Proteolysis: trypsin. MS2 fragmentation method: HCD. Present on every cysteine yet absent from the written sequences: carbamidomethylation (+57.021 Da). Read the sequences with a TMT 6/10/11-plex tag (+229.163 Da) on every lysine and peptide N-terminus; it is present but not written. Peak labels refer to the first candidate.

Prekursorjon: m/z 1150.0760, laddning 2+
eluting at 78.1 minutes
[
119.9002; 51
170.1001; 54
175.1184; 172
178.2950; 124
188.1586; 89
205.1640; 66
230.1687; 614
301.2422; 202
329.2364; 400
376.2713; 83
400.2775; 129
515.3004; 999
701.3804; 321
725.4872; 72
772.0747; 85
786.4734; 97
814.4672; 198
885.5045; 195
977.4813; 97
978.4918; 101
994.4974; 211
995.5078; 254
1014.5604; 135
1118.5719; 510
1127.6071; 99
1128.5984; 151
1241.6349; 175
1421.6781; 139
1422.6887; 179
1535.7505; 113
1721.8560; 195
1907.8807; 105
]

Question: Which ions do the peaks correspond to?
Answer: y1 +R = 175.1184, b1 +V = 329.2364, b2 +A = 400.2775, b3 +D = 515.3004, b4 +W = 701.3804, b5 +L = 814.4672, b6 +A = 885.5045, b8 +QN = 1127.6071, b9 +N = 1241.6349, a1 = 301.2422, a5 = 786.4734, tag ion = 230.1687

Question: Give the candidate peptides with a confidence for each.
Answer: VADWLAQNNPPQM[Oxidation]VWER
Probability correct: 0.99

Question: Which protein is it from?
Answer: Centrosomal protein of 170 kDa (Cep170, Q6A065, Mus musculus), residues 332 to 348.

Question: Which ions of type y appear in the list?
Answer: y1.